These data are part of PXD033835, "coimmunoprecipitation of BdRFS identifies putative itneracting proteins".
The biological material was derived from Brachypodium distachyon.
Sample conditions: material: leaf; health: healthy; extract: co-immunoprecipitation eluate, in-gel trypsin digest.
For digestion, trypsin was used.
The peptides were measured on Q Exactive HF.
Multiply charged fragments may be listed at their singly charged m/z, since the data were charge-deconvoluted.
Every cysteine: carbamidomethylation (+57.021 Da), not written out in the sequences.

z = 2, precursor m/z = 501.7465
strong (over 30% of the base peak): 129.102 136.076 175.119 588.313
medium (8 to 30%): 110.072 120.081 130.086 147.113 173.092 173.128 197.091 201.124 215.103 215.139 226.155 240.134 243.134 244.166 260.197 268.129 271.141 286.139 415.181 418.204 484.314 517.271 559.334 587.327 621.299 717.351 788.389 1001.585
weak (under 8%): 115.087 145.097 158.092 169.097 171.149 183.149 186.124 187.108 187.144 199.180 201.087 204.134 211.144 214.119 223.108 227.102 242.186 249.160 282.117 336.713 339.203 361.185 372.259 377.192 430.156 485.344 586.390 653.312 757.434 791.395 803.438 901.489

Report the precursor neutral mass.
Result 1001.478 Da; calc: (m/z − 1.00728) × 2.

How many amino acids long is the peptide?
Peptide length = 10 residues.

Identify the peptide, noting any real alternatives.
[Acetyl]-ATAEAVGGER
Probability correct: 0.99

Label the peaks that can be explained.
158.092 -> y1-NH3, 175.119 -> y1, 187.108 -> a2, 197.091 -> b2-H2O, 214.119 -> VGG internal, 215.103 -> b2, 268.129 -> b3-H2O, 286.139 -> b3, 361.185 -> y3, 415.181 -> b4, 418.204 -> y4, 517.271 -> y5, 588.313 -> y6, 717.351 -> y7, 788.389 -> y8

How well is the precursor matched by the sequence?
Since the calculated m/z is 501.7462, the error works out to +0.7 ppm.

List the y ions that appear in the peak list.
y1, y3, y4, y5, y6, y7 and y8.

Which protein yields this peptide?
UspA domain-containing protein (LOC100836025, I1HLK3), residues 2 to 11.